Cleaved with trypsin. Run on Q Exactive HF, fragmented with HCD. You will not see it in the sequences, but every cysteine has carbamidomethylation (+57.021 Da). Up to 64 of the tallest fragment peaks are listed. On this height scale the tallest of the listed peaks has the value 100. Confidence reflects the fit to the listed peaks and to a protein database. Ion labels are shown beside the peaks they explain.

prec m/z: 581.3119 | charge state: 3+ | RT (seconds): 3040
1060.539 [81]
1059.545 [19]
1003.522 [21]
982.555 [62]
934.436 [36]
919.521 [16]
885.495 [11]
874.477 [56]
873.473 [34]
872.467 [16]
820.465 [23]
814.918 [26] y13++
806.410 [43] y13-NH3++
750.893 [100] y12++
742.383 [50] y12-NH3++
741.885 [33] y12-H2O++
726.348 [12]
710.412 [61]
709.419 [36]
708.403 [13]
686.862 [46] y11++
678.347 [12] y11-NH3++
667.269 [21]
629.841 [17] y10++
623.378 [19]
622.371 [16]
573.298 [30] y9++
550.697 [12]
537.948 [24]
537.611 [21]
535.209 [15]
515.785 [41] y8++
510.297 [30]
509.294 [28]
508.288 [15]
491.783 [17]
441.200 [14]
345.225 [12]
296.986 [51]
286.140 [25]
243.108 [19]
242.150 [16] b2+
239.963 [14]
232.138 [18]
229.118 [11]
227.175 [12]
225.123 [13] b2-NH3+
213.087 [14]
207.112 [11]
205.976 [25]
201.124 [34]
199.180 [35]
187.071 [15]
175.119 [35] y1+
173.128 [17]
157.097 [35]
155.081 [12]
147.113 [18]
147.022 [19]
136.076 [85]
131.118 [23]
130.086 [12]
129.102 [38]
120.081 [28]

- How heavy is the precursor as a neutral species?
  (m/z − 1.00728) × 3 = 1740.914 Da.

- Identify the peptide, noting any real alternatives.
  * IQQNLDQLREELSR	99%